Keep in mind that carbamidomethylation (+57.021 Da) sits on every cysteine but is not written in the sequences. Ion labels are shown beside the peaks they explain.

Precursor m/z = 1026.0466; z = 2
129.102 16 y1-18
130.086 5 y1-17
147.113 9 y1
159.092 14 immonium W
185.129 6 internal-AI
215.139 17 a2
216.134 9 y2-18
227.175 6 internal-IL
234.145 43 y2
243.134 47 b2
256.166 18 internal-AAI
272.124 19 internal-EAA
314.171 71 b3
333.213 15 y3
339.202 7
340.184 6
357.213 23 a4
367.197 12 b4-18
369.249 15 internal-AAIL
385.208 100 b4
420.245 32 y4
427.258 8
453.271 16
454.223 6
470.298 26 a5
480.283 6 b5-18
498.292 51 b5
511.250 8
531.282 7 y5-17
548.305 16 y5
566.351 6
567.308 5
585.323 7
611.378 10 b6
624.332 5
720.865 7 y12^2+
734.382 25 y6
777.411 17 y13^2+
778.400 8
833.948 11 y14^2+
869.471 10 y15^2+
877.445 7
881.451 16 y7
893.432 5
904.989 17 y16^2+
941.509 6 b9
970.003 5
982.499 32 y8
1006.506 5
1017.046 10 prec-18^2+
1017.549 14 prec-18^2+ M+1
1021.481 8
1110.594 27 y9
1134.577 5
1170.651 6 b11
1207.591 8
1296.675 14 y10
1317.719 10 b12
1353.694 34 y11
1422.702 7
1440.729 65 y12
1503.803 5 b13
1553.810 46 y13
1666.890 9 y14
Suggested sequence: LEAAILSGWKTFWQSVSK
Confidence in the match: 0.99
Modifications: none; Precursor error: -4.9 ppm; Share of listed intensity explained: 88%; Protein: F-box only protein 4 (FBXO4, Q9UKT5); Location: 23-40; Precursor neutral mass: 2050.079 Da; Order taken from the database: L1-E2

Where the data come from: Taxon: Homo sapiens. The peptides come from proteins digested with trypsin. Fragmentation method: HCD.